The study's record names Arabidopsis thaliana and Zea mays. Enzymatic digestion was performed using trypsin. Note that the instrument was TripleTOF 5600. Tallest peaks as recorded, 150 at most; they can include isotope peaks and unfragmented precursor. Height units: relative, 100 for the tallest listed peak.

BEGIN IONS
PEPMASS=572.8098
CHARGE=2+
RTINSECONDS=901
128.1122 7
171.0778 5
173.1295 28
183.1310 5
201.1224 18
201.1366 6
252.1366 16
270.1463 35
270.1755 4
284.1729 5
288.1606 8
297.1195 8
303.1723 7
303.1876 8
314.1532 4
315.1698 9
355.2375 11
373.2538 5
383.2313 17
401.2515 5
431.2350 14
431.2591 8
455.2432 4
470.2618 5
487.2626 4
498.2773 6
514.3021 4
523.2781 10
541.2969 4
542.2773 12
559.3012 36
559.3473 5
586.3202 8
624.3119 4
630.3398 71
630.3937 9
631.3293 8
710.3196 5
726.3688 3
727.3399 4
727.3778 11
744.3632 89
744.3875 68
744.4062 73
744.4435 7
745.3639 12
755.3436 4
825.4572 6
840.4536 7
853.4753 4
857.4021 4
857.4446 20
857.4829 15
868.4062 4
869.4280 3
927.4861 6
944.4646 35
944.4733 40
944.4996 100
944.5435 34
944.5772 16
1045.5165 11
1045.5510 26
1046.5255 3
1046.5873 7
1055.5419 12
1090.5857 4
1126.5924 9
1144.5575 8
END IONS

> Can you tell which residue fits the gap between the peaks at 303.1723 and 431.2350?
The residue matching the gap of 128.0627 is glutamine (Q), residue mass 128.0586.

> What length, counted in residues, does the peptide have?
11 residues long.

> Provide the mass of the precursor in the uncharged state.
The m/z less the proton mass (1.00728), all multiplied by 2, is 1143.605 Da.

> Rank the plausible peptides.
VTSINAQQGAR - 99%

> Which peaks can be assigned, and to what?
303.1723 is y3, 431.2350 is y4, 559.3012 is y5, 630.3398 is y6, 744.3632 is y7, 857.4446 is y8, 944.4996 is y9, 1045.5510 is y10, 523.2781 is y10 2+, 201.1224 is b2, 288.1606 is b3, 401.2515 is b4, 586.3202 is b6, 542.2773 is y5-NH3, 727.3399 is y7-NH3, 840.4536 is y8-NH3, 927.4861 is y9-NH3, 270.1463 is b3-H2O, 383.2313 is b4-H2O, 498.2773 is b5-NH3, 173.1295 is a2, 373.2538 is a4, 314.1532 is int. NAQ, 315.1698 is int. SIN

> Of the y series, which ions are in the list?
y3, y4, y5, y6, y7, y8, y9 and y10.